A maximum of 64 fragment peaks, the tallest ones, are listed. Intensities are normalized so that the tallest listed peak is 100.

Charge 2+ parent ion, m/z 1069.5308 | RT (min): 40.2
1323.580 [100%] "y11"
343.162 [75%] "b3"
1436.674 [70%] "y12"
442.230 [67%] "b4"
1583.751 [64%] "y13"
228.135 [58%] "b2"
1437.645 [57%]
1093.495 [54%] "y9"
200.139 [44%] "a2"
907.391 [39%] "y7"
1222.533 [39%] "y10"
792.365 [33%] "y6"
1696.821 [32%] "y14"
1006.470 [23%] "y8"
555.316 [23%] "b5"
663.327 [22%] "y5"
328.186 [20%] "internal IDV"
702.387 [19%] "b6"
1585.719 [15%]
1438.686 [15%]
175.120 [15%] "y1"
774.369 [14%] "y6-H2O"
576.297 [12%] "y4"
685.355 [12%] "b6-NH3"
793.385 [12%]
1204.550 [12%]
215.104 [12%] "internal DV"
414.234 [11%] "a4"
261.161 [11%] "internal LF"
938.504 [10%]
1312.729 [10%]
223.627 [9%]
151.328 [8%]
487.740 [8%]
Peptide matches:
* NIDVLFLTESVDESC[+57.0215]IQR [very strong]
Elemental formula: C91H148N24O33S
Calculated mass: 2137.0361 Da
Share of listed intensity explained: 85%

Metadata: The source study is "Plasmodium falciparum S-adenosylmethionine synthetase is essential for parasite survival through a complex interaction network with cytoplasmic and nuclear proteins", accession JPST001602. Recorded for this sample: organism: Plasmodium falciparum; strain: NF54; extract: streptavidin pull-down of biotinylated proteins; method: nanoLC-MS/MS Orbitrap Exploris 480 DDA positive mode. Peptides were produced with trypsin as the protease. The technique used to fragment the peptides was HCD.